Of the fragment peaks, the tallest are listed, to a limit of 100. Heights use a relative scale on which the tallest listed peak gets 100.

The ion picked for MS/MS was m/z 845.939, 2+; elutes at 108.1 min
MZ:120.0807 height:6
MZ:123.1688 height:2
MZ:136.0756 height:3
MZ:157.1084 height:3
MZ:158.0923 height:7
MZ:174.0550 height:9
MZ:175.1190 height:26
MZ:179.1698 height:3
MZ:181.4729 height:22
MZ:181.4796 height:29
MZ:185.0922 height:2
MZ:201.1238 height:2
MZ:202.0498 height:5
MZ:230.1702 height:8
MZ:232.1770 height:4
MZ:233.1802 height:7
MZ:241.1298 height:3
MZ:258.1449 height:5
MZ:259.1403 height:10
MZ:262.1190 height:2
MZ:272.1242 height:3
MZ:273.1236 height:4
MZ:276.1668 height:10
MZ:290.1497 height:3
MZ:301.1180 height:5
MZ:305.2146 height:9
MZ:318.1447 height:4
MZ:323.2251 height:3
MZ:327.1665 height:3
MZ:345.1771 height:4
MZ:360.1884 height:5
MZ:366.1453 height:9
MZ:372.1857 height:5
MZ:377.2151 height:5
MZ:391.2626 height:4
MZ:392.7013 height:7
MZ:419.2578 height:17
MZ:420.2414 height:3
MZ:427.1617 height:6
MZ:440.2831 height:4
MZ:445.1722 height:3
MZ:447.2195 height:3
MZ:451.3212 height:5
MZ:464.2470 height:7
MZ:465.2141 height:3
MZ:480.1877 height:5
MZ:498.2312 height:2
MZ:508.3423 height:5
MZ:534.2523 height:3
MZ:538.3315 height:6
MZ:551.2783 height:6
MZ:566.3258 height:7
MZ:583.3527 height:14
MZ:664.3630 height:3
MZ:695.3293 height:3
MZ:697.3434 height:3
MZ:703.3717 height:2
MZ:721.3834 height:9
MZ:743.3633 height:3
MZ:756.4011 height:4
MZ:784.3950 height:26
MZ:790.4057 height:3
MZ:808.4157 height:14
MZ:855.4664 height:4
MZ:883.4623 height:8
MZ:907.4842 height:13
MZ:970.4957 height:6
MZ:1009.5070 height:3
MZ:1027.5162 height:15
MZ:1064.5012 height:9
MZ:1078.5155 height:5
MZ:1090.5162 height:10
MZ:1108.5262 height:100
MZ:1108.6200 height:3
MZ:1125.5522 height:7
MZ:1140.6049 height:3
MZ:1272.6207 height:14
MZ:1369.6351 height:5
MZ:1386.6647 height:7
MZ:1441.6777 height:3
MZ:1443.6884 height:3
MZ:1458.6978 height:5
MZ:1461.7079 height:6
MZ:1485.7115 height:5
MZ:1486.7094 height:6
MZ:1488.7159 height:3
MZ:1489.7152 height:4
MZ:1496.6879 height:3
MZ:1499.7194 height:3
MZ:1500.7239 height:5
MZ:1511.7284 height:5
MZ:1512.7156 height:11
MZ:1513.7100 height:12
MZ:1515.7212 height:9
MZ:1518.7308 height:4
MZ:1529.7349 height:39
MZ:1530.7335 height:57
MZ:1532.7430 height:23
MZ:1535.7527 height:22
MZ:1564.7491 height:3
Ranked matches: {"[TMTpro]-NFW[Dioxidation]VSGLSSTTR": "90%"}
Modified residues: a TMTpro tag on the N-terminus and dioxidation on W3
Calculated monoisotopic mass: 1689.8647 Da
Bonds covered: 11 of 11
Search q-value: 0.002
Matched peaks: 120.0807 imm. F, 157.1084 y1-18, 158.0923 y1-17, 175.1190 y1, 201.1238 int LS, 258.1449 int SGL, 259.1403 y2-17, 276.1668 y2, 290.1497 int W[Dioxidation]V-28, 305.2146 intact tag, 318.1447 int W[Dioxidation]V, 345.1771 int SGLS, 360.1884 y3-17, 366.1453 int FW[Dioxidation], 377.2151 y3, 391.2626 a1, 419.2578 b1, 447.2195 y4-17, 464.2470 y4, 465.2141 int FW[Dioxidation]V, 534.2523 y5-17, 538.3315 a2, 551.2783 y5, 566.3258 b2, 664.3630 y6, 703.3717 y7-18, 721.3834 y7, 756.4011 a3, 784.3950 b3, 790.4057 y8-18, 808.4157 y8, 855.4664 a4, 883.4623 b4, 907.4842 y9, 970.4957 b5, 1009.5070 b6-18, 1027.5162 b6, 1108.5262 y10-17, 1125.5522 y10, 1140.6049 b7, 1272.6207 y11

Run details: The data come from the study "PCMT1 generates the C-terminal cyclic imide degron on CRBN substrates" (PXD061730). Species in the dataset: Homo sapiens and Mus musculus. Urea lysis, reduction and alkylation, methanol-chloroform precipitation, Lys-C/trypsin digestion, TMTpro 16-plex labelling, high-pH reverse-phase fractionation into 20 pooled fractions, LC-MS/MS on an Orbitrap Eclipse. Conditions of this sample: run type: fraction series; material: hippocampus; tmt channels: wild type and Crbn knockout mice (4 each); fraction: 10. The proteins underwent trypsin digestion. Mass spectrometer Orbitrap Eclipse, fragmentation HCD.